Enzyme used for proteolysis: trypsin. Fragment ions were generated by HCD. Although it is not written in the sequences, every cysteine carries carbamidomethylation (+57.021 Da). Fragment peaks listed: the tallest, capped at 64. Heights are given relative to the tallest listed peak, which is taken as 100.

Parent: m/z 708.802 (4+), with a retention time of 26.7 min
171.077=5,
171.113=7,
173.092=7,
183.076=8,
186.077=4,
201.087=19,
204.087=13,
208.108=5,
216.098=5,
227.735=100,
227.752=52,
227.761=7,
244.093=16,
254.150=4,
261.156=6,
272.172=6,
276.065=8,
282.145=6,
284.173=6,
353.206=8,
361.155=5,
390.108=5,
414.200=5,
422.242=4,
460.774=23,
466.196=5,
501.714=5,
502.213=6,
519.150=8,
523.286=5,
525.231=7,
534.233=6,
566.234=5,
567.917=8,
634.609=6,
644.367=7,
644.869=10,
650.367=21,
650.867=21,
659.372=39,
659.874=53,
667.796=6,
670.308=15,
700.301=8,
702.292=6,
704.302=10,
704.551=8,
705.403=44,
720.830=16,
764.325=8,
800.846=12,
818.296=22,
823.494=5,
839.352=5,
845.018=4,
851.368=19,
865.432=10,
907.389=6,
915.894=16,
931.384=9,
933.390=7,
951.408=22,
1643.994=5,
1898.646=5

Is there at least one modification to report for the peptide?
No.

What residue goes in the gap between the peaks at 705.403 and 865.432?
The residue mass of cysteine (C) with carbamidomethylation is 160.031, which matches the gap of 160.029.

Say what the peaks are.
173.092 a2+
183.076 b2-H2O+
201.087 b2+
282.145 b3-H2O+
284.173 y2+
353.206 y6++
414.200 b4+
422.242 int PPNL
519.150 int NECD
525.231 b5-H2O+
534.233 y14+++
567.917 y15+++
634.609 y17+++
670.308 y12++
704.302 precursor-H2O++++
704.551 precursor-NH3++++
705.403 y6+
720.830 y13++
800.846 y14++
818.296 b7+
845.018 y22+++
851.368 y15++
865.432 y7+
915.894 y16++
931.384 b8+
951.408 y17++

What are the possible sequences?
EAVNECDIAETCTGDSSQCPPNLHK
Confidence: 99%